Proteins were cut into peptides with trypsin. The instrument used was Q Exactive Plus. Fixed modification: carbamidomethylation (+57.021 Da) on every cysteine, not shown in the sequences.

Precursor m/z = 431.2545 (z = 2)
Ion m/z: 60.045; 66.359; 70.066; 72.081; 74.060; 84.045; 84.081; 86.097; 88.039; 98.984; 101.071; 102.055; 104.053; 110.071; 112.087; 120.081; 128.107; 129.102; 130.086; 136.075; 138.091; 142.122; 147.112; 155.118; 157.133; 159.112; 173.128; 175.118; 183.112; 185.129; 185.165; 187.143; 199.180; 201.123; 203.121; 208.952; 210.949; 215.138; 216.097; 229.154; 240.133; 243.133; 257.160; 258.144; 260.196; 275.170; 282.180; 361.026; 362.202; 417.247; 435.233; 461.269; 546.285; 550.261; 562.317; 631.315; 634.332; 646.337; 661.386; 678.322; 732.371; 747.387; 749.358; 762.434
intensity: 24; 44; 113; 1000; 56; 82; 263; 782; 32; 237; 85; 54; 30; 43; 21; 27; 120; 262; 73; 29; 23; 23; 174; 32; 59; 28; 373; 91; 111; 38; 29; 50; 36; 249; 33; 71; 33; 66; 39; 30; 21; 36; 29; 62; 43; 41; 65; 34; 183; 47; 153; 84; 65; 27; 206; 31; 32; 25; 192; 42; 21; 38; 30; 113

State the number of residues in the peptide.
Its length is 8 residues.

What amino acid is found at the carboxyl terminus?
K = lysine.

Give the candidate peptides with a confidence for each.
1. VTVTVSQK (99%)

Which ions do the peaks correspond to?
60.045 is Imm-S, 72.081 is Imm-V, 74.060 is Imm-T, 84.045 is Imm-Q-NH3, 84.081 is Imm-K-NH3, 101.071 is Imm-Q, 129.102 is y1-H2O, 130.086 is y1-NH3, 147.112 is y1, 173.128 is a2, 183.112 is b2-H2O, 201.123 is b2, 216.097 is internal SQ, 257.160 is y2-H2O, 258.144 is y2-NH3, 275.170 is y2, 282.180 is b3-H2O, 362.202 is y3, 461.269 is y4, 562.317 is y5, 661.386 is y6, 762.434 is y7

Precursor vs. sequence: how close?
The expected m/z is 431.2556, making the error -2.6 ppm.

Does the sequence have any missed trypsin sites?
No missed sites.

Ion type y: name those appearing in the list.
y1, y2, y3, y4, y5, y6 and y7.

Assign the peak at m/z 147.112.
The peak at m/z 147.112 is y1: the last residue (K), charge 1+.